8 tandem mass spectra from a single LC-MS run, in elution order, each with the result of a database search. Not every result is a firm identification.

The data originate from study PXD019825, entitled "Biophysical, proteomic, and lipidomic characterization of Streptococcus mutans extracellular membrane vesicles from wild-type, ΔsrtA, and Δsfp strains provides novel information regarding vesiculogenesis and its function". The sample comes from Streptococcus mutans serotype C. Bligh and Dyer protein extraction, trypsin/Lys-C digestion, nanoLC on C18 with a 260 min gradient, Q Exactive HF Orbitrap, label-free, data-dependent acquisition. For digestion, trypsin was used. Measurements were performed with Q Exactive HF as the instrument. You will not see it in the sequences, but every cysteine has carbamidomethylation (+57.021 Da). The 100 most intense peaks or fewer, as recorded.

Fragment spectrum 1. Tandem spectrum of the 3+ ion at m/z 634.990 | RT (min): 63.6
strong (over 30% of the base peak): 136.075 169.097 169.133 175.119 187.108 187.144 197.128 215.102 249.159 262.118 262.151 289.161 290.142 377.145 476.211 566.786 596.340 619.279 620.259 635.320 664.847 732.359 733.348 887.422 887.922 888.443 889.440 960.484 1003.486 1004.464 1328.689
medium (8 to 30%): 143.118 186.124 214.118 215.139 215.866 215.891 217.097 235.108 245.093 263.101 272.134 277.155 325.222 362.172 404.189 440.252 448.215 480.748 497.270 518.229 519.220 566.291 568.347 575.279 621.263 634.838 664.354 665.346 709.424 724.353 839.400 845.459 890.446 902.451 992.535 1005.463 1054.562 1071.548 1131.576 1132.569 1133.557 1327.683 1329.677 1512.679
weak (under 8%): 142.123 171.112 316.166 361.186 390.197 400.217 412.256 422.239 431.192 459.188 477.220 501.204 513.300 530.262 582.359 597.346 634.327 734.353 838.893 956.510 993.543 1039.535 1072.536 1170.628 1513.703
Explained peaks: none made
Sequence: not identified

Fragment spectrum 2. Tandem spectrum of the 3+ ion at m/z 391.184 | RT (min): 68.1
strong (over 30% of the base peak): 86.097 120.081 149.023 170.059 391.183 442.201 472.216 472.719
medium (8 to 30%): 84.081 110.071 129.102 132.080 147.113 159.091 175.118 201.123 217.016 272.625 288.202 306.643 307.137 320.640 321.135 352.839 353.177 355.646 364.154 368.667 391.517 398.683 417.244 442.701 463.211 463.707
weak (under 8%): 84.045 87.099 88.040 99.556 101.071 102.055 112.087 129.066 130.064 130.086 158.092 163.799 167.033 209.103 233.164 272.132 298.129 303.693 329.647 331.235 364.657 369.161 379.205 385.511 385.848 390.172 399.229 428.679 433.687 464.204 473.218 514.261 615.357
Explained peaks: none made
Sequence: none found

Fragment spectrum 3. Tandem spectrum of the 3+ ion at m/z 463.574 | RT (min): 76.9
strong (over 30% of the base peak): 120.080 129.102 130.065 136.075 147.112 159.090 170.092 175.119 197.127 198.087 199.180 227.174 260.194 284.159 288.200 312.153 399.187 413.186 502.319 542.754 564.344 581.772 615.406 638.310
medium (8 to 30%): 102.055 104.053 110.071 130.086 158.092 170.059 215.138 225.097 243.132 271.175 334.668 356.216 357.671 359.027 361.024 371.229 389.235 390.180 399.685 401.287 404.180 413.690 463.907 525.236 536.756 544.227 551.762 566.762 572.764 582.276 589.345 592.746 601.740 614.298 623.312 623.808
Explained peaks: none made
Sequence: not identified

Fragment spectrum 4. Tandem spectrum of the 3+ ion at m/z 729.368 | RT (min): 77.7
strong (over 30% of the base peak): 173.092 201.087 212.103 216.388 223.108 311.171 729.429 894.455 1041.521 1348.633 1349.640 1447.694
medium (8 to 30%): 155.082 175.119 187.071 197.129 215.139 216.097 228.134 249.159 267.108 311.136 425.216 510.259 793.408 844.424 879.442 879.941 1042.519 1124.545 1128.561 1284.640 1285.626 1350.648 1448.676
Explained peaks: none made
Sequence: unknown

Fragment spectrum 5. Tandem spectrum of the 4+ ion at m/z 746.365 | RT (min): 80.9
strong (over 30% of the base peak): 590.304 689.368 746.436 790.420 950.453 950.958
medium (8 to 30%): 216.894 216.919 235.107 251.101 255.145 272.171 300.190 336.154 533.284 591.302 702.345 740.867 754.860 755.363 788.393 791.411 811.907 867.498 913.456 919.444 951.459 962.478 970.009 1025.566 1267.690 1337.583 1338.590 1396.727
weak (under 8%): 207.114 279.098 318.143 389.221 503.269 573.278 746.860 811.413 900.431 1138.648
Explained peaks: none made
Sequence: unidentified

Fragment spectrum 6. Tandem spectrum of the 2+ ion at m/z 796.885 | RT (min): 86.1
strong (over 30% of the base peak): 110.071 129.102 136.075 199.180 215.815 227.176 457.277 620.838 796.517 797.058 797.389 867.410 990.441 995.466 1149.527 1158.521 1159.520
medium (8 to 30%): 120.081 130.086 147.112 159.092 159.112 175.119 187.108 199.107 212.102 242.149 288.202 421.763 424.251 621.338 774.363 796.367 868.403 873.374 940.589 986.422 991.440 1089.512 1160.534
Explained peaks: none made
Sequence: not identified

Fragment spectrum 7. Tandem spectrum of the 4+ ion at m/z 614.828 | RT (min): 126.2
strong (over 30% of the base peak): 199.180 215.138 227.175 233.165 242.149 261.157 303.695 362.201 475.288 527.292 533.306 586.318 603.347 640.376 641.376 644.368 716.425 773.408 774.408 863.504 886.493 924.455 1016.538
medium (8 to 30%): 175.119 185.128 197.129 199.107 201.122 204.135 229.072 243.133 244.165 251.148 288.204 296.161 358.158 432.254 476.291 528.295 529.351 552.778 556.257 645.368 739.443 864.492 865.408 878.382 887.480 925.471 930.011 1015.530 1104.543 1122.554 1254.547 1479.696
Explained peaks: none made
Sequence: unidentified

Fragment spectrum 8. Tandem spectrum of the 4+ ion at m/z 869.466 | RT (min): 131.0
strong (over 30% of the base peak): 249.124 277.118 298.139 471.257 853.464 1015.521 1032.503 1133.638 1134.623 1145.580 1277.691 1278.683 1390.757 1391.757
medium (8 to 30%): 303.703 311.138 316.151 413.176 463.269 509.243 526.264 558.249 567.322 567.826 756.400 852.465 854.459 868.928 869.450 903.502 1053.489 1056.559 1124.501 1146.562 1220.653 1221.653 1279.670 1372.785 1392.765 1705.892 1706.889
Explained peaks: none made
Sequence: not identified